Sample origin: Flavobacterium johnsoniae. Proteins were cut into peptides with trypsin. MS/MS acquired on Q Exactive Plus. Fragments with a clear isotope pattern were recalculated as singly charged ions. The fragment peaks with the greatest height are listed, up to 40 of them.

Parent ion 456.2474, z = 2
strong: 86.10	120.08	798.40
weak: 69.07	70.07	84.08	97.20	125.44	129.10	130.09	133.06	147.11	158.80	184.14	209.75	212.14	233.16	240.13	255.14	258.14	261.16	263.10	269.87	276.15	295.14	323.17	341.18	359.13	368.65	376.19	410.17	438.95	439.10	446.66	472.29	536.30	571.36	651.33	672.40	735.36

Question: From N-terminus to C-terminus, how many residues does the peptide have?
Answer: 7 residues.

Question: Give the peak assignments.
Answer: 147.11 y1 +K; 276.15 y2 +E; 536.30 y4 +FL; 651.33 y5 +D; 798.40 y6 +F; 261.16 b2 +IF; 376.19 b3 +D; 129.10 y1-H2O; 130.09 y1-NH3; 258.14 y2-H2O; 233.16 a2; 263.10 internal-FD; 84.08 imm(K-NH3); 86.10 imm(L/I); 120.08 imm(F)

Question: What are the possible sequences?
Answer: IFDFLEK (firm)